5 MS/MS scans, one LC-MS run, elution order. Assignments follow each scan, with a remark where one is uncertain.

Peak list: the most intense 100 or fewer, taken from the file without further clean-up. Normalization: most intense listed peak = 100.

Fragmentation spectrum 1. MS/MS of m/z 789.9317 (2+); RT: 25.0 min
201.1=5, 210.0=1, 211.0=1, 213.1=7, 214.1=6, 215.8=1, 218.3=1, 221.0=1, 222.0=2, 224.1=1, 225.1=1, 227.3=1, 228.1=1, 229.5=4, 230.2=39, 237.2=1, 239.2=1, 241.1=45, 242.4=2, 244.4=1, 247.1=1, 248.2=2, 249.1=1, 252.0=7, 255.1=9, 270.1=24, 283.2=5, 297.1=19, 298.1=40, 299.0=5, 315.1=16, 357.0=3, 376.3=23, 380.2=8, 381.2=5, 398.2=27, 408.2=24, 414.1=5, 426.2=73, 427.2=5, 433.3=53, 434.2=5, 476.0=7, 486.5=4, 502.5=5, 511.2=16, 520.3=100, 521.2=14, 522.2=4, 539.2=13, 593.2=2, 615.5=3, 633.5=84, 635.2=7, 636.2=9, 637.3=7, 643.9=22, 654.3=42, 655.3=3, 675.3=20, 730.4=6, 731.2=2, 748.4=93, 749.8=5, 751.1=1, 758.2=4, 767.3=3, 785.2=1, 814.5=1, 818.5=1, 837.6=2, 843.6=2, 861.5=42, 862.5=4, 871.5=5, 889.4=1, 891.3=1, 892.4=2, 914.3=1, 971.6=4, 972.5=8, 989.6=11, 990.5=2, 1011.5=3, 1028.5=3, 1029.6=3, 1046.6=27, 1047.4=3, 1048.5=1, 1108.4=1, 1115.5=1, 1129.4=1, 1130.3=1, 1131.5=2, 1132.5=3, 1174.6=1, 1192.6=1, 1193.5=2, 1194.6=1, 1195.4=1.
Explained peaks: 633.5 -> y6 | 398.2 -> b2 +[TMT6plex]-AP | 511.2 -> b3 +L | 380.2 -> b2-18 | 871.5 -> b6-18
Peptide candidates:
* [TMT6plex]-APLSYQGSASRGR, doubtful
* [TMT6plex]-MDTGPQSLSGK[TMT6plex], doubtful
More than one sequence is compatible with the scan.
Observed mass: 1577.849 Da

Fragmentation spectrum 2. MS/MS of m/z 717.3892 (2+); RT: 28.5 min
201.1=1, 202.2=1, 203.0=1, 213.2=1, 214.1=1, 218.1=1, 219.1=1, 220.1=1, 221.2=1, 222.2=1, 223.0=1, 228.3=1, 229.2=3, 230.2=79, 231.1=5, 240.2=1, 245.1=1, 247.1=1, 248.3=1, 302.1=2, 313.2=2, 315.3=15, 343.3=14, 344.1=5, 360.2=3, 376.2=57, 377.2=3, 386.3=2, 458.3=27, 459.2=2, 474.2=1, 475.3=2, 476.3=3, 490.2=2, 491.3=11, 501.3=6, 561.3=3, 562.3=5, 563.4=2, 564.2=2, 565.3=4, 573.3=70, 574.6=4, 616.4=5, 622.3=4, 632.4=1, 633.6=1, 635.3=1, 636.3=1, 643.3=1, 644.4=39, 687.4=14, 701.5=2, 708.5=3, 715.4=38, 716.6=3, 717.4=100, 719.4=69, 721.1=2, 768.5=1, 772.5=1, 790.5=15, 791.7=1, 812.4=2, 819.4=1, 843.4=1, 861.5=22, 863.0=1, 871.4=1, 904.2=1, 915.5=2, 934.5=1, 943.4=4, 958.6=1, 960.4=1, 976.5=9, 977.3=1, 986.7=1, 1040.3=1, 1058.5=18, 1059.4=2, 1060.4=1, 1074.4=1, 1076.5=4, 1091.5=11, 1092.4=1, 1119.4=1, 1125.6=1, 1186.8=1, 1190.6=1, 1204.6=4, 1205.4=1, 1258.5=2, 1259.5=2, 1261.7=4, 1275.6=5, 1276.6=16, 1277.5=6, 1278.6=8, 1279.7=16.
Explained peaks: 376.2 -> y1 +K[TMT6plex] | 491.3 -> y2 +D | 622.3 -> y3 +M | 719.4 -> y4 +P | 360.2 -> y4^2 | 790.5 -> y5 +A | 861.5 -> y6 +A | 976.5 -> y7 +D | 1091.5 -> y8 +D | 343.3 -> b1 +[TMT6plex]-I | 458.3 -> b2 +D | 573.3 -> b3 +D | 644.4 -> b4 +A | 812.4 -> b6 +AP | 943.4 -> b7 +M | 1058.5 -> b8 +D | 701.5 -> y4-18 | 315.3 -> a1 | 616.4 -> a4 | 687.4 -> a5 | 708.5 -> precursor-18^2 | 377.2 -> y1 M+1 | 459.2 -> b2 M+1 | 977.3 -> y7 M+1 | 1059.4 -> b8 M+1 | 1092.4 -> y8 M+1
Peptide candidates:
* [TMT6plex]-IDDAAPMDK[TMT6plex], confident
Mass error: +0.1 ppm | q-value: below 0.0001 | Protein: Alcohol dehydrogenase 6A (class V) (Adh6a, E9Q5Z6) | Location: 161-169 | Observed mass: 1432.764 Da | Residues whose order the peaks leave open: none

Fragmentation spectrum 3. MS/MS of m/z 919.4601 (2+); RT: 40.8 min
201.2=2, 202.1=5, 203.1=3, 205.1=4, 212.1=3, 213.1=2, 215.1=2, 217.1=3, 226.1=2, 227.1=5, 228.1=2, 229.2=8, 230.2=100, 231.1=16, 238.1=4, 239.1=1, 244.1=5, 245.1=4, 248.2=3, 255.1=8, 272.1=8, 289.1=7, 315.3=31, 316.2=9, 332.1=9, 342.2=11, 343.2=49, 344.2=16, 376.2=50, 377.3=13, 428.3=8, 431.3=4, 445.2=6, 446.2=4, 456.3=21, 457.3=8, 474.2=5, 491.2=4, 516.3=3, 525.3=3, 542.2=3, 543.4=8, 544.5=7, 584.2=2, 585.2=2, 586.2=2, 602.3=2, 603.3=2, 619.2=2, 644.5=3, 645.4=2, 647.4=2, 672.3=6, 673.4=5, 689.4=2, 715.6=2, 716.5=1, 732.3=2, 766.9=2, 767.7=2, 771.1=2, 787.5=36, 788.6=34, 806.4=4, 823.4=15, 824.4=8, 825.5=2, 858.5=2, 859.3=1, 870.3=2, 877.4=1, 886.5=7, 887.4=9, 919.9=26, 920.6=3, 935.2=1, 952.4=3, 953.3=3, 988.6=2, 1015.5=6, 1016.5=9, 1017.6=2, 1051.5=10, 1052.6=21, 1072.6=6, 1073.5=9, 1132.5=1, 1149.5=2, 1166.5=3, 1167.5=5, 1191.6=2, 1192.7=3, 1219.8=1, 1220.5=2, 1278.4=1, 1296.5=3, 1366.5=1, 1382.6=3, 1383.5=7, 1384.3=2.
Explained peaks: 289.1 -> y2 +NR | 376.2 -> y3 +S | 491.2 -> y4 +D | 619.2 -> y5 +Q | 823.4 -> y7 +GF | 952.4 -> y8 +E | 1051.5 -> y9 +V | 1166.5 -> y10 +D | 1382.6 -> y12 +SE | 343.2 -> b1 +[TMT6plex]-L | 456.3 -> b2 +L | 543.4 -> b3 +S | 672.3 -> b4 +E | 787.5 -> b5 +D | 886.5 -> b6 +V | 1015.5 -> b7 +E | 1072.6 -> b8 +G | 272.1 -> y2-17 | 474.2 -> y4-17 | 602.3 -> y5-17 | 806.4 -> y7-17 | 525.3 -> b3-18 | 315.3 -> a1 | 428.3 -> a2 | 644.5 -> a4 | 377.3 -> y3 M+1 | 457.3 -> b2 M+1 | 824.4 -> y7 M+1
Peptide candidates:
* [TMT6plex]-LLSEDVEGFQDSNR, confident
Mass error: -0.0 ppm | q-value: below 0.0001 | Protein: Hephaestin (Heph, Q9Z0Z4) | Location: 605-618 | Observed mass: 1836.906 Da | Residues whose order the peaks leave open: N13-R14

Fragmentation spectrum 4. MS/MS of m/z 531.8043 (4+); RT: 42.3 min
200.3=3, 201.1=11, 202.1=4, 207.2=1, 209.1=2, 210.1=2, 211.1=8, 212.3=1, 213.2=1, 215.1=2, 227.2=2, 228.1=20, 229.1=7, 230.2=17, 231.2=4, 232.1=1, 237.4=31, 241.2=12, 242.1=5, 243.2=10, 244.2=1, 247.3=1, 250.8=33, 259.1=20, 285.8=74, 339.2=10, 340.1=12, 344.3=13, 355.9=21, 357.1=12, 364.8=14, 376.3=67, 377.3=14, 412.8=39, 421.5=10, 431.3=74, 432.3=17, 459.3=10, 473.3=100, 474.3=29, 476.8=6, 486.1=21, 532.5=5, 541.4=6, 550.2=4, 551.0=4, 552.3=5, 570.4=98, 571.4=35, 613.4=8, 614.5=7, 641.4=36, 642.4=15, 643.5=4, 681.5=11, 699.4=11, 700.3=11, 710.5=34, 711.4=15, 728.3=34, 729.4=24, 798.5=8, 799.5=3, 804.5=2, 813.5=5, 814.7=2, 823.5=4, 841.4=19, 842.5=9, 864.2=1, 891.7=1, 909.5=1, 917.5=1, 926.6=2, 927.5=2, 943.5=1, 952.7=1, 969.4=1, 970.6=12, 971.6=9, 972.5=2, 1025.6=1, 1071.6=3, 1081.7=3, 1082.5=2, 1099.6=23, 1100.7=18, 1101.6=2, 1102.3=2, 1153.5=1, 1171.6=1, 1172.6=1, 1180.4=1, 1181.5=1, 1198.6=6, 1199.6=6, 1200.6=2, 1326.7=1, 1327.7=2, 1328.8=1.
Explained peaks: 376.3 -> y1 +K[TMT6plex] | 473.3 -> y2 +P | 237.4 -> y2^2 | 570.4 -> y3 +P | 285.8 -> y3^2 | 798.5 -> y5 +VE | 926.6 -> y6 +Q | 1025.6 -> y7 +V | 344.3 -> b1 +[TMT6plex]-N | 431.3 -> b2 +S | 641.4 -> b4 +PL | 728.3 -> b5 +S | 364.8 -> b5^2 | 841.4 -> b6 +I | 970.6 -> b7 +E | 486.1 -> b7^2 | 1099.6 -> b8 +E | 550.2 -> b8^2 | 1198.6 -> b9 +V | 1326.7 -> b10 +Q | 552.3 -> y3-18 | 681.5 -> y4-18 | 710.5 -> b5-18 | 823.5 -> b6-18 | 476.8 -> b7-18^2 | 1081.7 -> b8-18 | 541.4 -> b8-18^2 | 613.4 -> a4 | 813.5 -> a6 | 699.4 -> y4 or y10^2 | 377.3 -> y1 M+1 | 432.3 -> b2 M+1 | 474.3 -> y2 M+1 | 571.4 -> y3 M+1 | 799.5 -> y5 M+1 | 842.5 -> b6 M+1 | 971.6 -> b7 M+1 | 1100.7 -> b8 M+1
Peptide candidates:
* [TMT6plex]-NSPLSIEEVQVEPPK[TMT6plex], confident
Mass error: +0.1 ppm | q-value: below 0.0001 | Protein: Alcohol dehydrogenase 6A (class V) (Adh6a, E9Q5Z6) | Location: 19-33 | Observed mass: 2123.188 Da | Residues whose order the peaks leave open: P3-L4, V11-E12

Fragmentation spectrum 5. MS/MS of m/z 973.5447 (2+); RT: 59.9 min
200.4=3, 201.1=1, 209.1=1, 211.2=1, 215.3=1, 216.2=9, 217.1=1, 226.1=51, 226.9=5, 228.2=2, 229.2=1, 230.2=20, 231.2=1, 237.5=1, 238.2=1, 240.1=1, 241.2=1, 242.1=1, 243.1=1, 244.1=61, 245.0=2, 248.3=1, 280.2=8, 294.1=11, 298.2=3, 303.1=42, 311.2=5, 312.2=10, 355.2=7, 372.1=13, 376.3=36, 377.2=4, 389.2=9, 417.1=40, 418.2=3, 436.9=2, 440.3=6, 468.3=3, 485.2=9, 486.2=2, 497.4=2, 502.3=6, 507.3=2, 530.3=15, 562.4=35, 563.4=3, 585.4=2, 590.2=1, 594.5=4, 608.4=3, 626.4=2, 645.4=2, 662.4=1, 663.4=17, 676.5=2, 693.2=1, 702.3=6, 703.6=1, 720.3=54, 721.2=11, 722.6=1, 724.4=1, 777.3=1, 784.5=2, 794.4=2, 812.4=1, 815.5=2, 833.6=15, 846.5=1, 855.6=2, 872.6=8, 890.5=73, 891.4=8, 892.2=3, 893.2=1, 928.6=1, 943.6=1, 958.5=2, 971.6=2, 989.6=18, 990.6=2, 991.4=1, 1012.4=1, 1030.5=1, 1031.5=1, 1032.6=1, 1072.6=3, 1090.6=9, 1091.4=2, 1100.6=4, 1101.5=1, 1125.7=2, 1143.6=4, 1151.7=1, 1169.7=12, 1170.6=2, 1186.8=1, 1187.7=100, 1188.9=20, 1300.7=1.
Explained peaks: none made
Peptide candidates: no reliable match
Observed mass: 1945.075 Da

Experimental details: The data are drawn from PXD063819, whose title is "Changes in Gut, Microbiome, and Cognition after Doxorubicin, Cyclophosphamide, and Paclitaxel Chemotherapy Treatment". The sample was prepared from Mus musculus. Mice were treated with chemotherapy (doxorubicin, cyclophosphamide and paclitaxel) to relate intestinal inflammation, gut microbiome changes and cognitive changes. Proteins were quantified in one TMT multiplex combining treated and control samples, split into basic-pH super-fractions. Digest: trypsin. Acquisition instrument: Orbitrap Eclipse. MS2 resolution: low (0.5 m/z tolerance).